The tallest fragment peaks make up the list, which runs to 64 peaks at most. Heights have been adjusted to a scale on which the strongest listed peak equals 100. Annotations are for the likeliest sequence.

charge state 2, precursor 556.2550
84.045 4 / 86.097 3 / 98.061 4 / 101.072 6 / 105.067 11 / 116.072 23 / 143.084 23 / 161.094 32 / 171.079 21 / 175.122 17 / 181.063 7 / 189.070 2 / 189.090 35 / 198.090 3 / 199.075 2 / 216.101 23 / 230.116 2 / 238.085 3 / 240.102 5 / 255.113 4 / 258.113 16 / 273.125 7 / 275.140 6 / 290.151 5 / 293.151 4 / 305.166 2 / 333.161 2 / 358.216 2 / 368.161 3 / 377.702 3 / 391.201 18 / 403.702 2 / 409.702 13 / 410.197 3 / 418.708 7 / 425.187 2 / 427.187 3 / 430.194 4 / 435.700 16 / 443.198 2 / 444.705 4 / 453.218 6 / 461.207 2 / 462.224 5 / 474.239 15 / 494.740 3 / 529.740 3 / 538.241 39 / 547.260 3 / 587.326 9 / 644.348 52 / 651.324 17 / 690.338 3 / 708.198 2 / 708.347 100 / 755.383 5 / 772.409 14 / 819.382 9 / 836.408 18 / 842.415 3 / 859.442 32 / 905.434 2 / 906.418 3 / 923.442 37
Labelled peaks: y1 +R 175.122, y2 +D 290.151, y3 +T 391.201, y4 +M(ox) 538.241, y5 +I 651.324, y6 +G 708.347, y7 +Q 836.408, y7²⁺ 418.708, y8 +S 923.442, y8²⁺ 462.224, b2 +ST 189.090, b5 +SQG 461.207, y2-NH3 273.125, y4-CH4SO 474.239, y5-CH4SO 587.326, y6-CH4SO 644.348, y6-H2O 690.338, y7-CH4SO 772.409, y7-NH3 819.382, y7-H2O²⁺ 409.702, y7-NH3²⁺ 410.197, y8-CH4SO 859.442, y8-H2O 905.434, y8-NH3 906.418, y8-H2O²⁺ 453.218, b2-H2O 171.079, b3-H2O 258.113, b5-H2O 443.198, a2 161.094, parent-H2O²⁺ 547.260, SQ-H2O internal 198.090, SQ internal 216.101, imm. Q-NH3 84.045, imm. L/I 86.097, imm. Q 101.072
Peptide: STSQGIM(ox)TDR [high, 99%]
Elemental formula: C42H74N14O19S
Theoretical neutral mass: 1110.4975 Da
Precursor mass error: -1.9 ppm
Share of listed intensity explained: 79%
Bonds covered: 8 of 9
Protein's organism: Arabidopsis thaliana
Observed mass: 1110.495 Da
Order taken from the database: S1-T2

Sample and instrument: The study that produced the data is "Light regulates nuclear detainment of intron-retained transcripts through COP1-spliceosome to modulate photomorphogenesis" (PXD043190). This one is from Arabidopsis thaliana. Experimental condition: genotype: DCS1 overexpression (YFP tag); treatment: immunoprecipitation bait DCS1 (YFP tag). The peptides result from digestion with trypsin. Instrument = Orbitrap Fusion; fragmentation = HCD.